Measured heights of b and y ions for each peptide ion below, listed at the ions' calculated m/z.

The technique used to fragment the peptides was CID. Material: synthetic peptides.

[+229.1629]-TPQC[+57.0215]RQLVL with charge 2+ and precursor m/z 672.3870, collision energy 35
231.170	30	y2
331.218	370	b1
428.271	80	b2
436.734	230	b5²⁺
458.755	20	y7²⁺
472.313	30	y4
500.763	240	b6²⁺
507.282	60	y8²⁺
556.329	250	b3
557.305	559	b7²⁺
606.840	969	b8²⁺
628.414	60	y5
716.360	90	b4
788.445	50	y6
872.461	50	b5
916.503	20	y7
1000.520	20	b6
1013.556	999	y8
1113.604	50	b7

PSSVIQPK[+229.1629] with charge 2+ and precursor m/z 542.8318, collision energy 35
185.092	10	b2
272.124	20	b3
357.739	10	y4²⁺
371.193	120	b4
376.276	70	y1
450.789	20	y6²⁺
473.328	999	y2
484.277	220	b5
494.305	20	y7²⁺
601.387	330	y3
612.335	360	b6
709.388	10	b7
714.471	250	y4
813.540	30	y5
900.572	30	y6

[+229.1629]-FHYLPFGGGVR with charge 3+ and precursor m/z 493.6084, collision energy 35
257.652	20	b2²⁺
339.184	559	b3²⁺
345.190	999	y7²⁺
388.230	20	y4
395.726	589	b4²⁺
401.732	70	y8²⁺
444.252	30	b5²⁺
445.252	160	y5
514.298	160	b2
517.787	20	b6²⁺
546.297	20	b7²⁺
592.320	100	y6
677.361	140	b3
689.373	749	y7
790.445	380	b4
802.457	20	y8